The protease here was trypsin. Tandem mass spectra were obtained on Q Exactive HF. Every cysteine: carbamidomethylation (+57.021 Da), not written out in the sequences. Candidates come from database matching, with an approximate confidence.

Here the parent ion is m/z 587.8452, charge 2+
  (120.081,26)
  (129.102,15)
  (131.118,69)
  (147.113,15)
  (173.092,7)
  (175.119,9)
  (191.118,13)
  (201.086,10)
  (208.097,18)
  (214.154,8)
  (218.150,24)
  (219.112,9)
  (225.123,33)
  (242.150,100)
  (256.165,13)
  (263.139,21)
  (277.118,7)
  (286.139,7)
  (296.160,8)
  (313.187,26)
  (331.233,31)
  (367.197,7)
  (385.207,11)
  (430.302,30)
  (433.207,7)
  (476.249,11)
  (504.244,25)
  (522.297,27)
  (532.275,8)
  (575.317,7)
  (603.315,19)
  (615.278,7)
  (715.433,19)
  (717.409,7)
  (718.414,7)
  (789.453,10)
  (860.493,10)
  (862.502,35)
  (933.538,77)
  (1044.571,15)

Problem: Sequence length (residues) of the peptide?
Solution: Residue count: 11.

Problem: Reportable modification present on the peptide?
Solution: No modifications to list.

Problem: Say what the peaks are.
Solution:
m/z 147.11: y1
m/z 218.15: y2
m/z 331.23: y3
m/z 430.30: y4
m/z 715.43: y7
m/z 862.50: y8
m/z 933.54: y9
m/z 242.15: b2
m/z 313.19: b3
m/z 129.10: y1-H2O
m/z 1044.57: y10-NH3
m/z 522.30: y10-H2O²⁺
m/z 225.12: b2-NH3
m/z 296.16: b3-NH3
m/z 214.15: a2
m/z 191.12: internal-AF-CO
m/z 219.11: internal-AF
m/z 256.17: internal-GVV
m/z 277.12: internal-FE
m/z 286.14: internal-EGV
m/z 385.21: internal-EGVV
m/z 433.21: internal-FEGV
m/z 120.08: F immonium

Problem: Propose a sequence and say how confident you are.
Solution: LQAFEGVVIAK (0.99)